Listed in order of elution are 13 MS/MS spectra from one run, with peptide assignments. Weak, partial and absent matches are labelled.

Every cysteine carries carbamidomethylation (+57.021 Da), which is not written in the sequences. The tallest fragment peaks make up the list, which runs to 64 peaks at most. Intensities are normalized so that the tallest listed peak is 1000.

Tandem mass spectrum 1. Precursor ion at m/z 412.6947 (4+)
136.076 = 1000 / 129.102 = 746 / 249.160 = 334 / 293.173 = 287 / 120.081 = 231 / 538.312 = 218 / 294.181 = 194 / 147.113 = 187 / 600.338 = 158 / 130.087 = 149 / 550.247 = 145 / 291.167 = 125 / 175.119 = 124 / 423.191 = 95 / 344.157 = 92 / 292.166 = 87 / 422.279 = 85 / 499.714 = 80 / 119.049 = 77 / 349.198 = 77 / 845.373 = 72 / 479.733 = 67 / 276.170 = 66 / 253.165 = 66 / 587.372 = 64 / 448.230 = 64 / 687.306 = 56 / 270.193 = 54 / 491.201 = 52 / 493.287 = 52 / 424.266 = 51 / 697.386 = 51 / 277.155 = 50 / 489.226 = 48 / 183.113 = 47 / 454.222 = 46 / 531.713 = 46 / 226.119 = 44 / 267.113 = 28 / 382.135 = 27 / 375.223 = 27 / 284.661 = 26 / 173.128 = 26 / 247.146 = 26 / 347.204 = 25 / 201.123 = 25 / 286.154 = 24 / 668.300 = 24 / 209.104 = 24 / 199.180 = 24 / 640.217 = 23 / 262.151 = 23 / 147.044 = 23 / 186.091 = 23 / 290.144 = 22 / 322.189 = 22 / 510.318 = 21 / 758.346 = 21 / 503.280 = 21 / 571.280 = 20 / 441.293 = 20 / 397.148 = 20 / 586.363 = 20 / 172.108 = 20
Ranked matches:
1) M(ox)FEEKHEDYKFK at M+1 (0.60)
2) something else (0.40)
Peak labels:
* 136.08 = Imm-Y
* 129.10 = y(1)-H2O
* 293.17 = y(4)(2+)
* 120.08 = Imm-F
* 294.18 = y(2)
* 147.11 = y(1)
* 130.09 = y(1)-NH3
* 422.28 = y(3)
* 276.17 = y(2)-H2O
* 277.16 = y(2)-NH3
* 531.71 = b(8)(2+)
* 267.11 = a(2)
* 382.14 = int. HED
* 284.66 = y(4)-NH3(2+)

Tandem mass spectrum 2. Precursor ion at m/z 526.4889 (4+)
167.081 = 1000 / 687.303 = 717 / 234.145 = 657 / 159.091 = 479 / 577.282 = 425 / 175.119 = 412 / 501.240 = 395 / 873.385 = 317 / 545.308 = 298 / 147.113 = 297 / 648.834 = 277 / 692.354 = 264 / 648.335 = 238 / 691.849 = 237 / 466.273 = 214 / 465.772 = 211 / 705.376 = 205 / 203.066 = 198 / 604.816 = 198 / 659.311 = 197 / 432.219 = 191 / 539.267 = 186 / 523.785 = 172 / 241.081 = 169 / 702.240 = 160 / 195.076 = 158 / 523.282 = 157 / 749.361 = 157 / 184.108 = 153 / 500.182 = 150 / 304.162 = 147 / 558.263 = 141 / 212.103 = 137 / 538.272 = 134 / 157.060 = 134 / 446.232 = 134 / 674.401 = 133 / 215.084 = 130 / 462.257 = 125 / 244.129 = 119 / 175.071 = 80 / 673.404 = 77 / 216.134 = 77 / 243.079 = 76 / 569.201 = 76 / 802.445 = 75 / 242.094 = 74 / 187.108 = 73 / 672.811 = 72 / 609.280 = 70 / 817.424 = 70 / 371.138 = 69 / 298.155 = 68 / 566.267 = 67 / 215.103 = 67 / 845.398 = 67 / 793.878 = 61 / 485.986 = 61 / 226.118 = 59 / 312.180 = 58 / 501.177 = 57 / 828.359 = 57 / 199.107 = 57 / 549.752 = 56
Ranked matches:
1) QMEESDSSYDKEKLQER at M+1 (0.99)
Peak labels:
* 175.12 = y(1)
* 545.31 = y(4)
* 648.83 = y(10)(2+)+i
* 692.35 = y(11)(2+)+i
* 648.34 = y(10)(2+)
* 691.85 = y(11)(2+)
* 466.27 = y(7)(2+)+i
* 465.77 = y(7)(2+)
* 604.82 = y(9)(2+)
* 432.22 = y(3)
* 523.79 = y(8)(2+)+i
* 702.24 = b(6)-H2O
* 523.28 = y(8)(2+)
* 749.36 = y(12)(2+)
* 500.18 = b(4)-H2O
* 304.16 = y(2)
* 674.40 = y(5)+i
* 673.40 = y(5)
* 243.08 = b(2)-NH3
* 802.45 = y(6)
* 242.09 = b(2)-H2O
* 371.14 = b(3)-H2O

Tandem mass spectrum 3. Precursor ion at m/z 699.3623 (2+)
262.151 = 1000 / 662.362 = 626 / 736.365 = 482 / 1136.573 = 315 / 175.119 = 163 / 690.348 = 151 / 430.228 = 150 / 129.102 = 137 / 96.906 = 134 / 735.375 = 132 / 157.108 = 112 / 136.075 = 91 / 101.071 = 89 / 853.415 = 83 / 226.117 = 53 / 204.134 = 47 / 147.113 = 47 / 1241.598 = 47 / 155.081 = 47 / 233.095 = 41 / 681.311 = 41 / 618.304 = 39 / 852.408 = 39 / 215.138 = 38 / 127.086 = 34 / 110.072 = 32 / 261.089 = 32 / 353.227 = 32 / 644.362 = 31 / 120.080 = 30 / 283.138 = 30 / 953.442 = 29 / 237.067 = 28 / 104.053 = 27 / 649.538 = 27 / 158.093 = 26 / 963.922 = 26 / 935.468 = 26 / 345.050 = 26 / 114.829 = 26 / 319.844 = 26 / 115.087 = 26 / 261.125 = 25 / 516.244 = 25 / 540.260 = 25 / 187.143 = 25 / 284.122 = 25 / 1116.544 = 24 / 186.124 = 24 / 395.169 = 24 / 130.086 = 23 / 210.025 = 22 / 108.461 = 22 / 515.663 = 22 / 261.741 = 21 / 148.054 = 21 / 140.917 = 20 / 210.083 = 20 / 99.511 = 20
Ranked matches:
1) RPVPPDPVYN(deam)SR (0.75)
2) something else (0.25)
Peak labels:
* 262.15 = y(2)
* 662.36 = b(6)
* 736.37 = y(6)
* 1136.57 = b(10)
* 175.12 = y(1)
* 157.11 = y(1)-H2O
* 136.08 = Imm-Y
* 353.23 = b(3)
* 158.09 = y(1)-NH3

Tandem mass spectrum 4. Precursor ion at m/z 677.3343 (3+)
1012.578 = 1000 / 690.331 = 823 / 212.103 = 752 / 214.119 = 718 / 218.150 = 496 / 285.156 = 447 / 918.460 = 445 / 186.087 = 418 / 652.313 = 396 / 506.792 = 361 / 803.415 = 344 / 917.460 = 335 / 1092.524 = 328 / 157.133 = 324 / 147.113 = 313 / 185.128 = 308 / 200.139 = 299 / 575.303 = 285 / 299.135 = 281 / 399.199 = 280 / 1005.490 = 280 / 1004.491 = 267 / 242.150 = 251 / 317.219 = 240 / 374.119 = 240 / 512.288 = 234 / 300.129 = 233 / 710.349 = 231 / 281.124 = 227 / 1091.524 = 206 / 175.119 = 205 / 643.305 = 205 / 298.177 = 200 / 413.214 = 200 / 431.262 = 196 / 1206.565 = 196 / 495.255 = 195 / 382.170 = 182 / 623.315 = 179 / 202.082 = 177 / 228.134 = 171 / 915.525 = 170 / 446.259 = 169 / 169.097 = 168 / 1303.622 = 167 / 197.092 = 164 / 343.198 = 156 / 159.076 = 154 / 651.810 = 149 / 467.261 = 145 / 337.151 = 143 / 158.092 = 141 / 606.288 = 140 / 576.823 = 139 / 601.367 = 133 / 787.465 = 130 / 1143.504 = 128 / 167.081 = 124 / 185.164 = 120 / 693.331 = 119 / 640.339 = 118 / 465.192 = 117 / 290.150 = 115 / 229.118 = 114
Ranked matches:
1) VNANIGASPNSSNIDEEVAK at M+1 (0.95)
Peak labels:
* 690.33 = y(6)
* 212.10 = int. PN
* 214.12 = b(2)
* 218.15 = y(2)
* 285.16 = b(3)
* 918.46 = y(8)+i
* 186.09 = int. NA
* 652.31 = y(12)(2+)+i
* 803.42 = y(7)
* 917.46 = y(8)
* 1092.52 = y(10)+i
* 147.11 = y(1)
* 200.14 = y(2)-H2O
* 575.30 = y(5)
* 299.14 = int. SPN
* 399.20 = b(4)
* 1005.49 = y(9)+i
* 1004.49 = y(9)
* 242.15 = int. IGA
* 317.22 = y(3)
* 374.12 = int. DEE
* 512.29 = b(5)
* 300.13 = int. NAN
* 710.35 = b(8)-NH3
* 281.12 = int. SPN-H2O
* 1091.52 = y(10)
* 643.31 = y(12)-NH3(2+)
* 413.21 = int. NANI
* 495.26 = b(5)-NH3
* 382.17 = b(4)-NH3
* 623.32 = b(7)-NH3
* 202.08 = int. NS
* 228.13 = int. NI
* 446.26 = y(4)
* 197.09 = b(2)-NH3
* 159.08 = int. AS
* 651.81 = y(12)(2+)
* 158.09 = int. NA-CO
* 640.34 = b(7)
* 229.12 = int. ID

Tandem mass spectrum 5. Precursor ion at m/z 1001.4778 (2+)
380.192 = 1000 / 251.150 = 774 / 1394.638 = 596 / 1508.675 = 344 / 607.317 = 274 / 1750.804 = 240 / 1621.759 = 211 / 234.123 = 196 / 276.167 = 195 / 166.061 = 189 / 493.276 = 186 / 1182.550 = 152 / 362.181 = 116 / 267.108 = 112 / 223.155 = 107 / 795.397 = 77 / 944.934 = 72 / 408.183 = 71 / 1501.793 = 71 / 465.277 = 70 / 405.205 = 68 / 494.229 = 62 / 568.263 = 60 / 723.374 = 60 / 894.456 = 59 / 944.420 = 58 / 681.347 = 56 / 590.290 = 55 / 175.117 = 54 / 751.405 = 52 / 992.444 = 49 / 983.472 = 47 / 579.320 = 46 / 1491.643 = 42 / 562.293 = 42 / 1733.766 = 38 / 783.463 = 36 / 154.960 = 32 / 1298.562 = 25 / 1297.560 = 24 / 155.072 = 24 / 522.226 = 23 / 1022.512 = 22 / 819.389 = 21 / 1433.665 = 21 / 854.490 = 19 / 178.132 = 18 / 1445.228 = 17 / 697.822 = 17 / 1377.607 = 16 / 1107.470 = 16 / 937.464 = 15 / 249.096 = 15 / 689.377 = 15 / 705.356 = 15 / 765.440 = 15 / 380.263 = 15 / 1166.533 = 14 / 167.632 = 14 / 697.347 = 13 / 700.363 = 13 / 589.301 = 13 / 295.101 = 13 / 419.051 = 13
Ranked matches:
1) IHEINPDCQVNLYETR at M+1 (0.99)
Peak labels:
* 380.19 = b(3)
* 251.15 = b(2)
* 1394.64 = y(11)
* 1508.68 = y(12)
* 607.32 = b(5)
* 1750.80 = y(14)
* 1621.76 = y(13)
* 276.17 = y(2)
* 493.28 = b(4)
* 1182.55 = y(9)
* 362.18 = b(3)-H2O
* 267.11 = int. HE
* 223.16 = a(2)
* 795.40 = y(6)
* 465.28 = a(4)
* 405.21 = y(3)
* 494.23 = int. HEIN
* 568.26 = y(4)
* 894.46 = y(7)
* 944.42 = y(15)(2+)
* 681.35 = y(5)
* 590.29 = b(5)-NH3
* 175.12 = y(1)
* 992.44 = precursor-NH3(2+)
* 579.32 = a(5)
* 1491.64 = y(12)-NH3
* 1733.77 = y(14)-NH3
* 1298.56 = y(10)+i
* 1297.56 = y(10)
* 1022.51 = y(8)
* 819.39 = b(7)
* 1433.67 = b(12)
* 697.82 = y(11)(2+)
* 1377.61 = y(11)-NH3
* 1107.47 = b(9)
* 249.10 = int. HE-H2O
* 589.30 = b(5)-H2O

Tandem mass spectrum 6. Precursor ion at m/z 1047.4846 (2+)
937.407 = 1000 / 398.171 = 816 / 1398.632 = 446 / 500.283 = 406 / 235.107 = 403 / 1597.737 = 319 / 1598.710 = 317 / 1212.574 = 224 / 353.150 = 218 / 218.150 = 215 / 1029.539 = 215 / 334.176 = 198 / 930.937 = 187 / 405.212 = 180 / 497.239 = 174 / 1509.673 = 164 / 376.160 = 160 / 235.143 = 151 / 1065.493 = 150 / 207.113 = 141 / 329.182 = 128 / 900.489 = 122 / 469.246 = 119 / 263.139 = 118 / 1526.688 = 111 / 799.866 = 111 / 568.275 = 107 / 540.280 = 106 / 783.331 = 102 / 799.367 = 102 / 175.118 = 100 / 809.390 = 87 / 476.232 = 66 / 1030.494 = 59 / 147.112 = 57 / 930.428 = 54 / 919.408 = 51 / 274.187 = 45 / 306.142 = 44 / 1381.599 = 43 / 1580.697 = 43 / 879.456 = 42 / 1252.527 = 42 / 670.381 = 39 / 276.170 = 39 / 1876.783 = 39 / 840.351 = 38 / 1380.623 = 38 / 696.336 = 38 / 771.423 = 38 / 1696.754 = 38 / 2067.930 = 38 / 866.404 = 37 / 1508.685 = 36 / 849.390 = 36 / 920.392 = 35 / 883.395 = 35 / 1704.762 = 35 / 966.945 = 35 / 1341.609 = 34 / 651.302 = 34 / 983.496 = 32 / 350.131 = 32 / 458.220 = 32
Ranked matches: no peptide assigned

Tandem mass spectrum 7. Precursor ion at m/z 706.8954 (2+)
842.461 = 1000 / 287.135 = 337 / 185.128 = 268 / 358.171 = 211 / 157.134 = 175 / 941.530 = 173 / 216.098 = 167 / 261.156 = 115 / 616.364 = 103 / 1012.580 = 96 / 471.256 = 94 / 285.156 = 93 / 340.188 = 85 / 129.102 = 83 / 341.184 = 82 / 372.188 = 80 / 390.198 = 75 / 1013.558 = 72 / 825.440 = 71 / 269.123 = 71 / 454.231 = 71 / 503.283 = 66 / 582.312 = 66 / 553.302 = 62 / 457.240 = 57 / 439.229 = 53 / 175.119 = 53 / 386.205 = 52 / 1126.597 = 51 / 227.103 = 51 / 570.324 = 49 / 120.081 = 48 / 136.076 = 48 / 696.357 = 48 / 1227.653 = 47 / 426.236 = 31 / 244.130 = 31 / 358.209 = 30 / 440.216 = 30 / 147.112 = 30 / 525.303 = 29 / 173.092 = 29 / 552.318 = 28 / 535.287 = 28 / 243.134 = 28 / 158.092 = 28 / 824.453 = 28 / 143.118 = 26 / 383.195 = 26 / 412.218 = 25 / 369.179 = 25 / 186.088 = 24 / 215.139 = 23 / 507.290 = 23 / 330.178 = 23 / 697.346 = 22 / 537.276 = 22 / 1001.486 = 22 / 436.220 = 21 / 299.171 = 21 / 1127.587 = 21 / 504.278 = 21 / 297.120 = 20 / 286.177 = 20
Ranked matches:
1) IATNAVPELLENK at M+1 (0.99)
Peak labels:
* 842.46 = y(7)
* 287.14 = int. ATN
* 185.13 = b(2)
* 358.17 = int. ATNA
* 157.13 = a(2)
* 941.53 = y(8)
* 216.10 = int. TN
* 261.16 = y(2)
* 616.36 = y(5)
* 471.26 = b(5)
* 285.16 = int. NAV
* 340.19 = int. PEL
* 129.10 = y(1)-H2O
* 372.19 = y(3)-H2O
* 390.20 = y(3)
* 825.44 = y(7)-NH3
* 269.12 = int. ATN-H2O
* 454.23 = b(5)-NH3
* 503.28 = y(4)
* 582.31 = int. PELLE
* 553.30 = b(6)-NH3
* 386.21 = int. TNAV
* 227.10 = int. PE
* 570.32 = b(6)
* 696.36 = int. PELLEN
* 1227.65 = y(11)
* 244.13 = y(2)-NH3
* 147.11 = y(1)
* 173.09 = int. AT
* 552.32 = b(6)-H2O
* 243.13 = int. EL
* 158.09 = int. NA-CO
* 824.45 = y(7)-H2O
* 383.20 = b(4)-NH3
* 186.09 = int. NA
* 215.14 = int. EL-CO
* 286.18 = b(3)

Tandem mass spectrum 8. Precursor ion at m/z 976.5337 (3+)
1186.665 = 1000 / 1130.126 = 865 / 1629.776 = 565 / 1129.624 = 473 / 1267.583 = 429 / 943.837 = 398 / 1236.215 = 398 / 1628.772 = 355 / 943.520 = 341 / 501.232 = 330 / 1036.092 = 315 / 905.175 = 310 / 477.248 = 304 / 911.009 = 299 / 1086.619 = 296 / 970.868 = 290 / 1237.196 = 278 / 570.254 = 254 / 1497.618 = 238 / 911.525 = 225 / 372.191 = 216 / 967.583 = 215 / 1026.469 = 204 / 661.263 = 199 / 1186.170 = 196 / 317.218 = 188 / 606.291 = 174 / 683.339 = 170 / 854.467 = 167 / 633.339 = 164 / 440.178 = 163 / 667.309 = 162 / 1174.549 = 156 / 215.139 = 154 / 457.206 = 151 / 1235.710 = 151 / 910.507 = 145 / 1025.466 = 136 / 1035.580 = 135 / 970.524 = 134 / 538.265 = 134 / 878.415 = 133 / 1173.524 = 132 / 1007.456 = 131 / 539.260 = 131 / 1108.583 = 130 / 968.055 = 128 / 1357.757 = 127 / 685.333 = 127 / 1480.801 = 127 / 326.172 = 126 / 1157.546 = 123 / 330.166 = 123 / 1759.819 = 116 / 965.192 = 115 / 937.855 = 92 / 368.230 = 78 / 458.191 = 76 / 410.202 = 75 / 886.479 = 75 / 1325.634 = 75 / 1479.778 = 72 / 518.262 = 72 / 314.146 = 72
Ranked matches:
1) VNGGEVLSTHIIARPHEN(deam)LEYVLPIR (0.40)
2) something else (0.60)
Peak labels:
* 1186.67 = y(20)(2+)
* 1130.13 = y(19)(2+)
* 1236.22 = y(21)(2+)
* 943.52 = y(25)(3+)
* 1036.09 = y(17)(2+)
* 911.01 = y(15)(2+)
* 1086.62 = y(18)(2+)
* 970.87 = precursor-NH3(3+)
* 854.47 = y(14)(2+)
* 440.18 = b(5)-NH3
* 457.21 = b(5)
* 970.52 = precursor-H2O(3+)
* 538.27 = b(6)-H2O
* 539.26 = b(6)-NH3
* 1357.76 = y(24)(2+)
* 1480.80 = y(12)
* 368.23 = y(3)-NH3

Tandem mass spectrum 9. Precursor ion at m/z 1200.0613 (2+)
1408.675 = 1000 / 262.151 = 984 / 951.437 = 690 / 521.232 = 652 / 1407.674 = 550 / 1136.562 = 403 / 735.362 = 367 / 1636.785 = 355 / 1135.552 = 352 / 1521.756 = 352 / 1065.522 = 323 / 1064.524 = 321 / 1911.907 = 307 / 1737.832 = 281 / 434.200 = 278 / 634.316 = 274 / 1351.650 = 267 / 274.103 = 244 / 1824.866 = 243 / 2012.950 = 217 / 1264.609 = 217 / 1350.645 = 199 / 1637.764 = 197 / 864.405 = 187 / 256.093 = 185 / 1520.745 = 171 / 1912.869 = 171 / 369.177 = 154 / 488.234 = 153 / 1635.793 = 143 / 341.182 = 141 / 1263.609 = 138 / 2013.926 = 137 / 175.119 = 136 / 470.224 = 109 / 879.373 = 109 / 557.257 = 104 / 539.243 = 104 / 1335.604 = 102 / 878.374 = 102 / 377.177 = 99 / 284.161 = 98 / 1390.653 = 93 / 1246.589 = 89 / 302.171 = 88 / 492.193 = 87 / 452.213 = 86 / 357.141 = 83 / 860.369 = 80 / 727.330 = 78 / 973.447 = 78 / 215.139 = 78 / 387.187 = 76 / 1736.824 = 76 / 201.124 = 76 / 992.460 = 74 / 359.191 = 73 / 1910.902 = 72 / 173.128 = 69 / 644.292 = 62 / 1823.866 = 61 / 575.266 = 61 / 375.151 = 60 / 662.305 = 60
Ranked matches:
1) ADSITSSTDLGSQALSETLSGDSR at M+1 (0.85)
2) something else (0.15)
Peak labels:
* 1408.68 = y(14)+i
* 262.15 = y(2)
* 951.44 = y(9)
* 521.23 = y(5)
* 1407.67 = y(14)
* 1136.56 = y(11)+i
* 735.36 = y(7)
* 1636.79 = y(16)+i
* 1135.55 = y(11)
* 1521.76 = y(15)+i
* 1065.52 = y(10)+i
* 1064.52 = y(10)
* 1911.91 = y(19)+i
* 1737.83 = y(17)+i
* 434.20 = y(4)
* 634.32 = y(6)
* 1351.65 = y(13)+i
* 274.10 = b(3)
* 1824.87 = y(18)+i
* 1264.61 = y(12)+i
* 1350.65 = y(13)
* 864.41 = y(8)
* 256.09 = b(3)-H2O
* 1520.75 = y(15)
* 369.18 = b(4)-H2O
* 488.23 = b(5)
* 1635.79 = y(16)
* 1263.61 = y(12)
* 175.12 = y(1)
* 470.22 = b(5)-H2O
* 879.37 = b(9)+i
* 557.26 = b(6)-H2O
* 878.37 = b(9)
* 377.18 = y(3)
* 284.16 = int. SIT-H2O
* 1390.65 = y(14)-NH3
* 1246.59 = y(12)-NH3
* 302.17 = int. SIT
* 860.37 = b(9)-H2O
* 973.45 = b(10)-H2O
* 215.14 = int. IT
* 387.19 = b(4)
* 1736.82 = y(17)
* 201.12 = int. SI
* 359.19 = a(4)
* 1910.90 = y(19)
* 173.13 = int. SI-CO
* 644.29 = b(7)-H2O
* 1823.87 = y(18)
* 575.27 = b(6)
* 662.31 = b(7)

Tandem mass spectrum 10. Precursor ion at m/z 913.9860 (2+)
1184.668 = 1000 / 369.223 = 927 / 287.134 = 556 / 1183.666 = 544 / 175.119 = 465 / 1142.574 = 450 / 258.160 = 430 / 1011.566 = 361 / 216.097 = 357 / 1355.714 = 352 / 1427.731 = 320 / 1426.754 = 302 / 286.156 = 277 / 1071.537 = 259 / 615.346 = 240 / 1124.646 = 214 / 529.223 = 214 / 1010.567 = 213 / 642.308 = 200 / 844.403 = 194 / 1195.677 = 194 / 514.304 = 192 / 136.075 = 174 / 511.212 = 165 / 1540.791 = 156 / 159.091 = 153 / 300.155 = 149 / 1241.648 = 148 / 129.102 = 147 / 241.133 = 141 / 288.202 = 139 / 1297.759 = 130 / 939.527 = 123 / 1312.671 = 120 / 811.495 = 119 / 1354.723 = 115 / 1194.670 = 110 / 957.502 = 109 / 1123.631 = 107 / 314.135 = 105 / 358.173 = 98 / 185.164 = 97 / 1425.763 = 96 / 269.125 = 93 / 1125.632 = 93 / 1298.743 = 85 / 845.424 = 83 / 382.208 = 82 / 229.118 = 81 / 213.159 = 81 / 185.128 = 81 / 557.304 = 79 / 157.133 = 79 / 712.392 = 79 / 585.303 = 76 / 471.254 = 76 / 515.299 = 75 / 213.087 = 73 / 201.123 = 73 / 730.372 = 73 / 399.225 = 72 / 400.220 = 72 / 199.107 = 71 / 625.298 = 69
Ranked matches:
1) SQALACAIAETLNIPPR at M+2 (0.99)
Peak labels:
* 369.22 = y(3)
* 287.13 = b(3)
* 175.12 = y(1)
* 1011.57 = y(9)+i
* 216.10 = b(2)
* 1010.57 = y(9)
* 1195.68 = y(11)+i
* 939.53 = y(8)
* 1354.72 = y(12)
* 1194.67 = y(11)
* 1123.63 = y(10)
* 1425.76 = y(13)
* 269.13 = b(3)-H2O
* 382.21 = b(4)-H2O
* 471.25 = b(5)
* 400.22 = b(4)

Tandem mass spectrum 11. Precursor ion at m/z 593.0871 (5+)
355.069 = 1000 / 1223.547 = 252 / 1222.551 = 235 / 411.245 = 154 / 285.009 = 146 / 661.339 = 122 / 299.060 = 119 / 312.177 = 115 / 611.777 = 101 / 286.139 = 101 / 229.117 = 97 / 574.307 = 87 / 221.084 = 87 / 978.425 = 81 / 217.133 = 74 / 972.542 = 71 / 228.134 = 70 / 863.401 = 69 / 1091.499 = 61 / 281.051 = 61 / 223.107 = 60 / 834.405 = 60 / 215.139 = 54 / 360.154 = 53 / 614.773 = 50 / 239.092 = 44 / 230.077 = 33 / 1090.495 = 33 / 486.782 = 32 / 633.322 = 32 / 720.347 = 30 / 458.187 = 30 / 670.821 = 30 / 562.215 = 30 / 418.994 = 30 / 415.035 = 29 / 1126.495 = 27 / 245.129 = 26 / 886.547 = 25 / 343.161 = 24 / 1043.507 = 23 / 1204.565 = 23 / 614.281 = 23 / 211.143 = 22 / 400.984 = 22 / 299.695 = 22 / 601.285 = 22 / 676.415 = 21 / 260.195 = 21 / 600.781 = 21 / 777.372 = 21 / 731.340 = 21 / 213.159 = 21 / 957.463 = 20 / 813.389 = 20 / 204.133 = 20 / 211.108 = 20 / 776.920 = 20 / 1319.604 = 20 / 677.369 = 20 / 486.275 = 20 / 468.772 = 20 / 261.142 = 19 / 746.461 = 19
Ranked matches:
1) GLDINDVTHVFNYHIPFDSDSYVHR at M+1 (0.90)
Peak labels:
* 1223.55 = y(10)+i
* 1222.55 = y(10)
* 411.25 = y(3)
* 661.34 = y(5)
* 312.18 = y(2)
* 611.78 = y(10)(2+)
* 286.14 = b(3)
* 574.31 = y(4)
* 978.43 = y(8)
* 863.40 = y(7)
* 360.15 = int. PFD
* 458.19 = int. DIND
* 562.22 = int. PFDSD
* 343.16 = int. DIN
* 813.39 = b(14)(2+)

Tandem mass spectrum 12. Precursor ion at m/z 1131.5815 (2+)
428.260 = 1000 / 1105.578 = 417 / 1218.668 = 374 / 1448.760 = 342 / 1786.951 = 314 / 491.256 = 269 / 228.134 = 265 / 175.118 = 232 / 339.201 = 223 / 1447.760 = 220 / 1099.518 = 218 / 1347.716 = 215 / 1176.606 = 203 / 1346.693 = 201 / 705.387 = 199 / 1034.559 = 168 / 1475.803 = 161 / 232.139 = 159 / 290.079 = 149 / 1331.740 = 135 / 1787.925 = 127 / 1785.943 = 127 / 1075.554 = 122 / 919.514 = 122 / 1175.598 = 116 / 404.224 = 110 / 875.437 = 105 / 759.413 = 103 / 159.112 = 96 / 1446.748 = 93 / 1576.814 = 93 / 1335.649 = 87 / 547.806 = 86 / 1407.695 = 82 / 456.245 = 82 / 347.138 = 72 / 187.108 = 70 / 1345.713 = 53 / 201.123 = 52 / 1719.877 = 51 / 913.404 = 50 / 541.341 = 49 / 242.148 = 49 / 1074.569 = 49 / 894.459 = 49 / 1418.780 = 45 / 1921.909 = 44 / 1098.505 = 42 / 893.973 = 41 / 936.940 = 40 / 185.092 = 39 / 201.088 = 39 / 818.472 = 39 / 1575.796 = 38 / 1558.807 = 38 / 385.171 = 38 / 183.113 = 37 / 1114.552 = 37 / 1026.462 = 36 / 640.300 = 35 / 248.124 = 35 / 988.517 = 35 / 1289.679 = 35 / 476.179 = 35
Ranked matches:
1) LNLDTQEGSIVADTVTLSATGR at M+1 (0.60)
2) LNLDTQ(deam)EGSIVADTVTLSATGR (0.30)
The extra dalton could be deamidation or an isotope peak.
Peak labels, assuming the first:
* 1448.76 = y(15)+i
* 491.26 = y(5)
* 228.13 = b(2)
* 175.12 = y(1)
* 1447.76 = y(15)
* 705.39 = y(7)
* 232.14 = y(2)
* 404.22 = y(4)
* 1576.81 = y(16)
* 456.25 = b(4)
* 894.46 = y(18)-H2O(2+)
* 1558.81 = y(16)-H2O

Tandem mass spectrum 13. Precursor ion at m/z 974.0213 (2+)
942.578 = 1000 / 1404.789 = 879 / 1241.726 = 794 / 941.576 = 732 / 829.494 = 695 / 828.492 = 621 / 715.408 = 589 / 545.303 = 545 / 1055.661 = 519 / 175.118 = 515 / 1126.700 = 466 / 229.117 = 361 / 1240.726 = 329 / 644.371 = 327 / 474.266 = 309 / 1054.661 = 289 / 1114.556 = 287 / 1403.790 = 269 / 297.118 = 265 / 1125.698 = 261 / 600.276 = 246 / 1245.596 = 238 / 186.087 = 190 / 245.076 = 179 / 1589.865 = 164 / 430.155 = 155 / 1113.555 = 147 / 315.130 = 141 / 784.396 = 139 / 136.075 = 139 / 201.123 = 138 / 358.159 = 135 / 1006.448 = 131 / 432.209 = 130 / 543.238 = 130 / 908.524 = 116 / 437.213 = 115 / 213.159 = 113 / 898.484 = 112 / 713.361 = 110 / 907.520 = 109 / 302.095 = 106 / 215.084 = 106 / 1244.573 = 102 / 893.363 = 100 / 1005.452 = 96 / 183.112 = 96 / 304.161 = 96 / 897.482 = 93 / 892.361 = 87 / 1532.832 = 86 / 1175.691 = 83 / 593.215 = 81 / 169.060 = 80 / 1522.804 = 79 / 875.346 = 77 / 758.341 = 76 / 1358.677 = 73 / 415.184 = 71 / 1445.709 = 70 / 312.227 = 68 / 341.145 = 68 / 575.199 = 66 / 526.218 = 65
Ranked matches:
1) LDEGQYDAIILAVAGLER at M+1 (0.99)
Peak labels:
* 942.58 = y(9)+i
* 1404.79 = y(13)+i
* 1241.73 = y(12)+i
* 941.58 = y(9)
* 829.49 = y(8)+i
* 828.49 = y(8)
* 715.41 = y(7)
* 545.30 = y(5)
* 1055.66 = y(10)+i
* 175.12 = y(1)
* 1126.70 = y(11)+i
* 229.12 = b(2)
* 1240.73 = y(12)
* 644.37 = y(6)
* 474.27 = y(4)
* 1054.66 = y(10)
* 1403.79 = y(13)
* 297.12 = int. EGQ-H2O
* 1125.70 = y(11)
* 186.09 = int. GQ
* 245.08 = int. DE
* 430.16 = int. DEGQ
* 315.13 = int. EGQ
* 136.08 = Imm-Y
* 201.12 = a(2)
* 358.16 = b(3)
* 1006.45 = b(9)+i
* 543.24 = b(5)
* 302.10 = int. DEG
* 893.36 = b(8)+i
* 1005.45 = b(9)
* 304.16 = y(2)
* 892.36 = b(8)
* 875.35 = b(8)-NH3
* 415.18 = b(4)
* 526.22 = b(5)-NH3

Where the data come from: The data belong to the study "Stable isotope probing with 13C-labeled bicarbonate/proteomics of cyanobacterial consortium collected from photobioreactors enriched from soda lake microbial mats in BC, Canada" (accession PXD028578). Stable isotope probing with 13C-bicarbonate combined with metaproteomics was used to follow carbon transfer from the cyanobacterium Candidatus Phormidium alkaliphilum to heterotrophic members of an alkaliphilic soda-lake consortium. Cultures from a stirred photobioreactor received 2% 13C bicarbonate under a 16:8 h light:dark cycle. Samples were taken initially and at the end of each day and night over two days. Conditions of this sample: organism: cyanobacterial consortium (Candidatus Phormidium alkaliphilum with heterotrophic bacteria); material: cell pellet; treatment: 13C-bicarbonate (2% 13C); setting: stirred photobioreactor, 16:8 h light:dark. The peptides result from digestion with trypsin. Mass spectrometer: Q Exactive. Fragmentation method: HCD.